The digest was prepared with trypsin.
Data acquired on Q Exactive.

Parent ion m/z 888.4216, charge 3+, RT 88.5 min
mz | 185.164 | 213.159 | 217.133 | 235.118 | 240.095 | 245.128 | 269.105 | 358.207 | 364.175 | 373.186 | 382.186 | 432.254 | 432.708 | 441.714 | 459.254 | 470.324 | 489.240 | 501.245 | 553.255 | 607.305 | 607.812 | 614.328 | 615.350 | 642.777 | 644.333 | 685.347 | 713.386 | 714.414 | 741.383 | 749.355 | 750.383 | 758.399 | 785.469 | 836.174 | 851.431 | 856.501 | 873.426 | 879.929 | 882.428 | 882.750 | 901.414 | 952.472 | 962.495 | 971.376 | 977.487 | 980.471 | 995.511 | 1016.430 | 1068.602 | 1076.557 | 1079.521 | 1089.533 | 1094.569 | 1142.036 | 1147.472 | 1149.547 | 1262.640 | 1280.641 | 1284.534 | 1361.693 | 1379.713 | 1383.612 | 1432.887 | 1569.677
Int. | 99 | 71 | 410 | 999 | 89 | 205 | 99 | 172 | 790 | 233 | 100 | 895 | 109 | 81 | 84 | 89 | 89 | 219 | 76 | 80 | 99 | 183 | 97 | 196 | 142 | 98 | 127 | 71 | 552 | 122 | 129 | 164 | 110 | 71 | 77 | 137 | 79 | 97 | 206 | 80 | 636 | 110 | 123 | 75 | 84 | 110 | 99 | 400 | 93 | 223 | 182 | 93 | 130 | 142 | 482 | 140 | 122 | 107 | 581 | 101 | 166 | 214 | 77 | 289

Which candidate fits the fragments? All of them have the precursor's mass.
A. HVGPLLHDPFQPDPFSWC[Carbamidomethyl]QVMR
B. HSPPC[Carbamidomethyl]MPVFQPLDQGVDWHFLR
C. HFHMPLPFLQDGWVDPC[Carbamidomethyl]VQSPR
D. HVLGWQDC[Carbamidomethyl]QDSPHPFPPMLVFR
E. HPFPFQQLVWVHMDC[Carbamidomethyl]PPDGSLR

Pick E, HPFPFQQLVWVHMDC[Carbamidomethyl]PPDGSLR. A count of matched b and y ions gives 0 for A, 3 for B, 1 for C, 0 for D and 18 for E.

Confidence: high, 99%
Assigned peaks: 185.164: internal-LV-CO, 213.159: internal-LV, 217.133: internal-PF-CO, 235.118: b2, 245.128: internal-PF, 269.105: internal-HM, 358.207: y3-NH3, 364.175: b3-H2O, 373.186: internal-PFQ, 382.186: b3, 432.254: y4, 432.708: b7-H2O(2+), 441.714: b7(2+), 501.245: internal-PFQQ, 614.328: internal-PFQQL, 642.777: y11(2+), 644.333: y6, 741.383: y7, 750.383: b12-NH3(2+), 873.426: b14-NH3(2+), 882.428: b7, 882.750: precursor-NH3(3+), 901.414: y8, 977.487: b8-H2O, 995.511: b8, 1016.430: y9, 1076.557: b9-H2O, 1094.569: b9, 1147.472: y10, 1262.640: b10-H2O, 1280.641: b10, 1284.534: y11, 1361.693: b11-H2O, 1379.713: b11, 1383.612: y12, 1569.677: y13